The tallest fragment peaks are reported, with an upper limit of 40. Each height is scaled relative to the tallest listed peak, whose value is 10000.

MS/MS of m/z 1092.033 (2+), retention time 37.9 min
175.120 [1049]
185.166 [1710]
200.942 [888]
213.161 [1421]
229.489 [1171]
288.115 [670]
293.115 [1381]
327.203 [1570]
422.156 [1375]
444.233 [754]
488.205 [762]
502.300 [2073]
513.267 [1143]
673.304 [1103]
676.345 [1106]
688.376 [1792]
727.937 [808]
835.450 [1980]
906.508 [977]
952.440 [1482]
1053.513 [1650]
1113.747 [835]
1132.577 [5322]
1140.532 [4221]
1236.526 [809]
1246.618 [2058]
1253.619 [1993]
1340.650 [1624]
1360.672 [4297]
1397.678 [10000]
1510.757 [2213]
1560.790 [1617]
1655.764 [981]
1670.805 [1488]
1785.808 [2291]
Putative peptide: IVNADC(+57.02)IGSLSTFEC(+57.02)EVIR (99%)
Modified residues: carbamidomethylation on C6 and carbamidomethylation on C15
Molecular formula: C92H151N25O32S2
Bonds covered: 13 of 18
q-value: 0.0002
Residues whose order the peaks leave open: I1-V2, F13-E14, C15-I18
Assigned peaks: y12 1397.68, b13-H2O 1360.67, y9 1140.53, y15 1785.81, y13 1510.76, y10 1253.62, a2 185.17, y8 1053.51, y11 1340.65, b3 327.20, y14 1670.81, y7 952.44, b2 213.16, b5 513.27, y5 676.35, b6 673.30, y1 175.12

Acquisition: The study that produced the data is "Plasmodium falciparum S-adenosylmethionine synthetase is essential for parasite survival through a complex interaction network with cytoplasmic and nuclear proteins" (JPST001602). Experimental condition: organism: Plasmodium falciparum; strain: NF54; extract: streptavidin pull-down of biotinylated proteins; method: nanoLC-MS/MS Orbitrap Exploris 480 DDA positive mode. Proteolysis was carried out with trypsin. The spectra were recorded with HCD fragmentation.